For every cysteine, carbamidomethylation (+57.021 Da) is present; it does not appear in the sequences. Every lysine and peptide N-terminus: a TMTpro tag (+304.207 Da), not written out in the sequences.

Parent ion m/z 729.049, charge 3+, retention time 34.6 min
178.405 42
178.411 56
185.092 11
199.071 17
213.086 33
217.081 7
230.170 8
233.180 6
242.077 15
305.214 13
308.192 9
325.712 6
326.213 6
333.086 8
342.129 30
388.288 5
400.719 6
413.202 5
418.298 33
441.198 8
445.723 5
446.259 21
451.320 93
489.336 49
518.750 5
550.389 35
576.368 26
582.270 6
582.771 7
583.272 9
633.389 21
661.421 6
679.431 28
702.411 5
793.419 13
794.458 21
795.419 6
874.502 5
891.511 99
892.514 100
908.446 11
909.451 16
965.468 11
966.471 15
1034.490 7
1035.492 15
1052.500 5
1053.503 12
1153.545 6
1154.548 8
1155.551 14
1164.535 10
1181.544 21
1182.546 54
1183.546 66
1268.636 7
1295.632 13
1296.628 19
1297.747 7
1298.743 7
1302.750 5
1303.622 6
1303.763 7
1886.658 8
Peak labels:
451.320,y_1 +K
550.389,y_2 +V
679.431,y_3 +E
794.458,y_4 +D
891.511,y_5 +P
446.259,y_5++
418.298,b_1 +L
489.336,b_2 +A
576.368,b_3 +S
633.389,b_4 +G
793.419,b_5 +C
908.446,b_6 +D
965.468,b_7 +G
1052.500,b_8 +S
1181.544,b_9 +E
661.421,y_3-H2O
1034.490,b_8-H2O
1153.545,a_9
185.092,internal PD-CO
199.071,internal SE-H2O
213.086,internal PD
217.081,internal SE
333.086,internal GCD
342.129,internal PDE
441.198,internal PDEV
305.214,whole tag
892.514,y_5 M+1
1154.548,a_9 M+1
Proposed peptide: LASGCDGSEIPDEVK
Posterior probability: 99%
Elemental formula: C80[13C]14H155N19[15N]4O33S | Share of listed intensity explained: 60% | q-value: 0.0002 | Protein: STE20/SPS1-related proline-alanine-rich protein kinase (STK39, Q9UEW8) | Location: 521-535 | Protein's organism: Homo sapiens | Precursor neutral mass: 2184.125 Da | Order not fixed by the main ion series: none

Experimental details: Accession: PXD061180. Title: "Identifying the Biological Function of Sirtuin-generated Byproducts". The sample material stems from Homo sapiens. Protein digestion was performed with trypsin. Spectra were recorded on Orbitrap Fusion Lumos using HCD fragmentation.